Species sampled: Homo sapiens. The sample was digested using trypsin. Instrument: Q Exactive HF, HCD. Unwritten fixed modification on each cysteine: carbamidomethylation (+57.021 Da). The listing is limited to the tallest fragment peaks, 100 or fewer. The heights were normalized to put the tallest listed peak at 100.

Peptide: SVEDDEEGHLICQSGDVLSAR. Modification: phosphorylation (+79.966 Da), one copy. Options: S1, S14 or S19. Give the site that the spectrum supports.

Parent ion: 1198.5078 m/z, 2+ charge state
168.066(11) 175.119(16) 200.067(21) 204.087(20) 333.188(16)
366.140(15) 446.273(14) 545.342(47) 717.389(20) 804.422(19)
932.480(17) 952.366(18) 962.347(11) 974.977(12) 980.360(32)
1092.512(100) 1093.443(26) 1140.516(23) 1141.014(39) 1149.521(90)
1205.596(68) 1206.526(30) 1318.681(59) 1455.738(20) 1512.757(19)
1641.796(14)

The modification must be on S1, not on S14, to fit y10 at 1092.512, y11 at 1205.596 and y12 at 1318.681. S1 fits y10 at 1092.512, y11 at 1205.596 and y12 at 1318.681; the alternative, S19, fails to. S1 carries the modification: S[Phospho]VEDDEEGHLICQSGDVLSAR.

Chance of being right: 99%
Annotated peaks: 175.119 y1, 333.188 y3, 446.273 y4, 545.342 y5, 717.389 y7, 804.422 y8, 932.480 y9, 980.360 b9-98, 1092.512 y10, 1093.443 b10-98, 1149.521 precursor-98(2+), 1205.596 y11, 1206.526 b11-98, 1318.681 y12, 1455.738 y13, 1512.757 y14, 1641.796 y15